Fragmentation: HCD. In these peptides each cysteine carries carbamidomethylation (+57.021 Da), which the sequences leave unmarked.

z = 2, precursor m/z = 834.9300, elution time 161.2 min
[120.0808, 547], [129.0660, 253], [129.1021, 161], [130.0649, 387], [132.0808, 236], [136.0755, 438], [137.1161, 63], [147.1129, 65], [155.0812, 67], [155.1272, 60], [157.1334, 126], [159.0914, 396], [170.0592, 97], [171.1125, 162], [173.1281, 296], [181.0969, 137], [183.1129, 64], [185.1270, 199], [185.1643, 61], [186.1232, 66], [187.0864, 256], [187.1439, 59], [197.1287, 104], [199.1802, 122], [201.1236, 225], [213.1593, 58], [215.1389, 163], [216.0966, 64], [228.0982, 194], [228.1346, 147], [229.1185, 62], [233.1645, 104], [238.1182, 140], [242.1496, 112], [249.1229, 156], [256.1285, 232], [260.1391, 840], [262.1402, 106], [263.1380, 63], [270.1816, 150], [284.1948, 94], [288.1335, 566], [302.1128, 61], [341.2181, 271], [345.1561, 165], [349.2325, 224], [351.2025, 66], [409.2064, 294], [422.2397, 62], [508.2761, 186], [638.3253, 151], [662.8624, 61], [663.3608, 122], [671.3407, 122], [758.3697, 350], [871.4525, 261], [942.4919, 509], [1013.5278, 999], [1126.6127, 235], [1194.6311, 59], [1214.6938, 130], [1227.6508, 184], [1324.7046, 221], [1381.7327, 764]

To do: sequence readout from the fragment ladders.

The neutral mass is 1667.845 Da for the 2+ precursor at m/z 834.9300.

y series read C-terminus first; origin at water plus a proton (19.018):
y1 147.1129: +128.0951 = K
y2 262.1402: +115.0273 = D
y3 409.2064: +147.0662 = F
y4 508.2761: +99.0697 = V
y5 671.3407: +163.0646 = Y
y6 758.3697: +87.0290 = S
y7 871.4525: +113.0828 = L/I
y8 942.4919: +71.0394 = A
y9 1013.5278: +71.0359 = A
y10 1126.6127: +113.0849 = L/I
y11 1227.6508: +101.0381 = T
y12 1324.7046: +97.0538 = P
y13 1381.7327: +57.0281 = G
Intact peptide (MH+) less the final y ion: 287.12 = a mass that would fit T + W

Starting from a proton (1.007), the b series reads from the N-terminus:
b2 288.1335: +287.1262 = a mass that would fit M + R, or T + W
b3 345.1561: +57.0226 = G

Putting the steps together: [287.1262]GPTLAALSYVFDK. This is not a full sequence. L = Leu or Ile.

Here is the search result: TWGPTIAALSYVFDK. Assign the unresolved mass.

Gap 287.1262 -> TW (287.127)
Its calculated mass is 1667.856 Da, and the precursor gives 1667.845.

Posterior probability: 99%
Marked peaks:
120.08: immonium F
129.10: y_1-H2O
136.08: immonium Y
147.11: y_1
155.08: internal-GP
157.13: internal-IA-CO
159.09: immonium W
173.13: internal-LS-CO
183.11: internal-LS-H2O
185.13: internal-IA
187.14: internal-TI-CO
197.13: internal-TI-H2O
201.12: internal-LS
215.14: internal-TI
238.12: internal-GPT-H2O
256.13: internal-GPT
260.14: a_2
262.14: y_2
263.14: internal-YV
288.13: b_2
345.16: b_3
409.21: y_3
508.28: y_4
638.33: b_6-H2O
662.86: y_12(2+)
671.34: y_5
758.37: y_6
871.45: y_7
942.49: y_8
1013.53: y_9
1126.61: y_10
1227.65: y_11
1324.70: y_12
1381.73: y_13